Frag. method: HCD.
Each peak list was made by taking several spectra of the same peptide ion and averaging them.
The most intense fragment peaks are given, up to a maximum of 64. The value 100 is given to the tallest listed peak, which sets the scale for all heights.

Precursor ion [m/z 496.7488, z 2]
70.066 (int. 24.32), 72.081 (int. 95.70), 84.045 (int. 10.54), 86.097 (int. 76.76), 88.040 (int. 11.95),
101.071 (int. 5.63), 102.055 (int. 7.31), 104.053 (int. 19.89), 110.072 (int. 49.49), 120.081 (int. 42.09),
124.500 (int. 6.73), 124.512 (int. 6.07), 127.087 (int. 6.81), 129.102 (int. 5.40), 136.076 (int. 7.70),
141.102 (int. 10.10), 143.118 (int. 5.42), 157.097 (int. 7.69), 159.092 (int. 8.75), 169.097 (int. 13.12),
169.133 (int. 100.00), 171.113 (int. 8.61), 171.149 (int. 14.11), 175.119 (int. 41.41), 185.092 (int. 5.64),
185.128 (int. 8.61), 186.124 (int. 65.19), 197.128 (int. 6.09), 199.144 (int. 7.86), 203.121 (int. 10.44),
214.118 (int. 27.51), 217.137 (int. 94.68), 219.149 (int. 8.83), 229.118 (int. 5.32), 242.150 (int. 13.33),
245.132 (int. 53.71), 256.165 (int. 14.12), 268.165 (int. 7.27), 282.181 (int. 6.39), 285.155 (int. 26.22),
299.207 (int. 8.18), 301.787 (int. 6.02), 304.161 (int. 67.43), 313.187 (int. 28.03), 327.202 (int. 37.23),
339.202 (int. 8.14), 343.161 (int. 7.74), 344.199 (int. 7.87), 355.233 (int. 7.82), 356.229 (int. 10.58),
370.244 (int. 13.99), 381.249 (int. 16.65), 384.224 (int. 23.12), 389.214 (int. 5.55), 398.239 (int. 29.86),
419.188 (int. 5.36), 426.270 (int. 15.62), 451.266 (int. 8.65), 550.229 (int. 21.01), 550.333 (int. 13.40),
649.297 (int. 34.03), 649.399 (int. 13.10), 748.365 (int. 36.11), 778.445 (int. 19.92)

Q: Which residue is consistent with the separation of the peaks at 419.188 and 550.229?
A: That is a gap of 131.041, so it matches methionine (M) (residue mass 131.040).

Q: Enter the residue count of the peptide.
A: 8 residues in total.

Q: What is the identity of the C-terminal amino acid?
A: Arginine, written R.

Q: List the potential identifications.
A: LMVVMDER
Est. probability: 99%

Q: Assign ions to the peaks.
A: 72.081 V immonium, 84.045 E-H2O immonium, 86.097 L/I immonium, 88.040 D immonium, 102.055 E immonium, 104.053 M immonium, 175.119 y1+, 217.137 a2+, 245.132 b2+, 304.161 y2+, 344.199 b3+, 419.188 y3+, 550.229 y4+, 649.297 y5+, 748.365 y6+

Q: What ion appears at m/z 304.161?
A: Identity of m/z 304.161: y2+ - the last 2 residues (ER), charge 1+.

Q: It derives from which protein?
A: NAD(P)H-flavin reductase (fre, P0AEN1), residues 37 to 44.